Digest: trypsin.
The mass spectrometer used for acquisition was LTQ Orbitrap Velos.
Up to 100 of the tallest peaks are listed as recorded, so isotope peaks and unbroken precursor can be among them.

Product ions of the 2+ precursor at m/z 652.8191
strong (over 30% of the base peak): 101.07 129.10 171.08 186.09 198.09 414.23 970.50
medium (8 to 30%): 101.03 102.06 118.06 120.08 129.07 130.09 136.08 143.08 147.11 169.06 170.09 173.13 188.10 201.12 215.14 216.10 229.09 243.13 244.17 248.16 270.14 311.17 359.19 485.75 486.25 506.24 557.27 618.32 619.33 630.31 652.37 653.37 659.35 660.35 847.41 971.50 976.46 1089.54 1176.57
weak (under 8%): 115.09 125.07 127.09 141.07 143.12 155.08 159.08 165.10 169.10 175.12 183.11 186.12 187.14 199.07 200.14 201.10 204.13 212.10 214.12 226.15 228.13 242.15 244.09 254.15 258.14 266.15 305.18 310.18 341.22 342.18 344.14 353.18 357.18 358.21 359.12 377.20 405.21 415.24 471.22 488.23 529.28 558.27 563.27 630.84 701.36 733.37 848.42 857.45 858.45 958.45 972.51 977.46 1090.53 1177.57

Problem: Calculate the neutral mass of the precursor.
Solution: Computed: 1303.624 Da. Method: (m/z − 1.00728) × 2.

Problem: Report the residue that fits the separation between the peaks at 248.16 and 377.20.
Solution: Spacing 129.04 -> glutamate (E), residue mass 129.04.

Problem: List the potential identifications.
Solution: (cam)-ASLENNLEETK
Confidence: highly likely
Also possible: none found

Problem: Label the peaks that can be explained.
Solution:
101.07 a1+
102.06 imm. E
129.07 b1+
129.10 y1-H2O+
130.09 y1-NH3+
147.11 y1+
188.10 a2+
198.09 b2-H2O+
216.10 b2+
248.16 y2+
311.17 b3-H2O+
342.18 int NNL
357.18 int LEN
359.19 y3-H2O+
377.20 y3+
471.22 int LENN
488.23 y4-H2O+
506.24 y4+
733.37 y6+
847.41 y7+
848.42 y7+ M+1
958.45 y8-H2O+
976.46 y8+
977.46 y8+ M+1
1089.54 y9+
1176.57 y10+
1177.57 y10+ M+1